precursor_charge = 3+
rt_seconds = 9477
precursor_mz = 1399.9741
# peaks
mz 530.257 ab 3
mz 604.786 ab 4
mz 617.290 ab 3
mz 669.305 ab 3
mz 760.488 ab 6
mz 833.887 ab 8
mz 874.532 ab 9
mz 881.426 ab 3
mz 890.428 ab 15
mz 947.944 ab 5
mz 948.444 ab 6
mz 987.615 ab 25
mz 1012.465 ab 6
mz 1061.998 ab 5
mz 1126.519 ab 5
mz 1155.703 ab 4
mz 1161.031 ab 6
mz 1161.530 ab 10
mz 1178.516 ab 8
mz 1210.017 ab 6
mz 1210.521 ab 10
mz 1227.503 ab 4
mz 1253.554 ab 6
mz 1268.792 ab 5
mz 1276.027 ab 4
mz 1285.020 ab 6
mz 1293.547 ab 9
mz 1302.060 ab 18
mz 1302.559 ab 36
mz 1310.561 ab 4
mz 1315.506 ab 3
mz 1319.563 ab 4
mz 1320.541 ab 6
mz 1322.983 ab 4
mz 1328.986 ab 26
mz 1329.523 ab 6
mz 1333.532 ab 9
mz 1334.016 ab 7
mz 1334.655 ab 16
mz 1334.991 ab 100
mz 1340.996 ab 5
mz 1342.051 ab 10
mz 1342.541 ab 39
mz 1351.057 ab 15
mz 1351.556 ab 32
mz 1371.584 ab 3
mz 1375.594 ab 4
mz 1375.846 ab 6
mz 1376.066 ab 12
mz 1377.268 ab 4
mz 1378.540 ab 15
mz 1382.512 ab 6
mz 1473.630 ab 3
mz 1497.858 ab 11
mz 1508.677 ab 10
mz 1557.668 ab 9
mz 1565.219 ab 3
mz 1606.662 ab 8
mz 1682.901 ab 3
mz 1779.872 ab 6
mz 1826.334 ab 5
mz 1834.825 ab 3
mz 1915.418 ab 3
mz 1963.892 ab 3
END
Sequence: (+304.21)-QTLINIPALNDS(+79.97)DS(+79.97)EVEDISEIESNRSFSPEER (prob. 0.99)
PTMs: a TMTpro tag on the N-terminus, phosphorylation on S12 and phosphorylation on S14 | Mass error: +0.1 ppm | Share of listed intensity explained: 27% | Bonds covered: 17 of 32 | Organism: Mus musculus | Precursor neutral mass: 4196.900 Da | Stretches of unproven order: Q1-I4, P7-A8, N10-D11, S12-D13, S20-I22, S24-F28, P30-R33
Peak annotations: b6 at 987.615, y15(2+) at 890.428, b11 at 1497.858, y20-H3PO4(2+)+i at 1161.530, y20(2+)+i at 1210.521, b5 at 874.532, y14(2+) at 833.887, y16(2+)+i at 948.444, b13 at 1779.872, y17(2+) at 1012.465, y20-H3PO4(2+) at 1161.031, b4 at 760.488, y20(2+) at 1210.017, b29-NH3(2+) at 1826.334, y16(2+) at 947.944, b9 at 1268.792, y19(2+) at 1126.519, y18(2+) at 1061.998, y10(2+) at 604.786, b8 at 1155.703, y4 at 530.257, y11(2+) at 669.305, y5 at 617.290, y15-H2O(2+) at 881.426, b29(2+) at 1834.825

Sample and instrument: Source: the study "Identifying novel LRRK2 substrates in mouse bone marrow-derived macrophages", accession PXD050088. Source organism: Mus musculus. enzyme=trypsin. Fragmentation was carried out by CID, with Orbitrap Eclipse as the instrument.